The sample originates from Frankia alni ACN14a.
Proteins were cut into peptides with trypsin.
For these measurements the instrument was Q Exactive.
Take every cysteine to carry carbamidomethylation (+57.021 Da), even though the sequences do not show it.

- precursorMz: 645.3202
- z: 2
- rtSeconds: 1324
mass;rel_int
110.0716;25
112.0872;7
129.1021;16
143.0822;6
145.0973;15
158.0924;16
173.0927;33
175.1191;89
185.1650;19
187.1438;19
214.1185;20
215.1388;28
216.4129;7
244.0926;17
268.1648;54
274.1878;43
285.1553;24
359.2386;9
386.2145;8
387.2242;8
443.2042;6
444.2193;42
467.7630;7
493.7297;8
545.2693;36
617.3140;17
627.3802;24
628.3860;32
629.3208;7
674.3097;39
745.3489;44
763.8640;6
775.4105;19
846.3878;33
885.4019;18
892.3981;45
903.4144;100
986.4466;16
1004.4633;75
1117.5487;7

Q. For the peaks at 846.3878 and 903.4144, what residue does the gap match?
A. Gap of 57.0266 observed, consistent with residue mass 57.0215 for glycine (G).

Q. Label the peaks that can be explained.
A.
- imm R-NH3, 112.0872
- a2, 145.0973
- y1-NH3, 158.0924
- b2, 173.0927
- y1, 175.1191
- int TL-CO, 187.1438
- int TL, 215.1388
- b3-H2O, 268.1648
- b4, 387.2242
- y9-H2O(2+), 443.2042
- y4, 444.2193
- y10-H2O(2+), 493.7297
- y5, 545.2693
- y6, 674.3097
- y7, 745.3489
- y8, 846.3878
- y9-H2O, 885.4019
- y9, 903.4144
- y10-H2O, 986.4466
- y10, 1004.4633
- y11, 1117.5487

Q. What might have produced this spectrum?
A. ATLTGTAETPGDR
Reliability: almost certain, 99%
Could also be: none

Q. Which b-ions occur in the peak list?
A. b2 and b4.

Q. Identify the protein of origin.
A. Raf kinase inhibitor homologous protein (FRAAL3983, Q0RIP3), residues 169 to 181.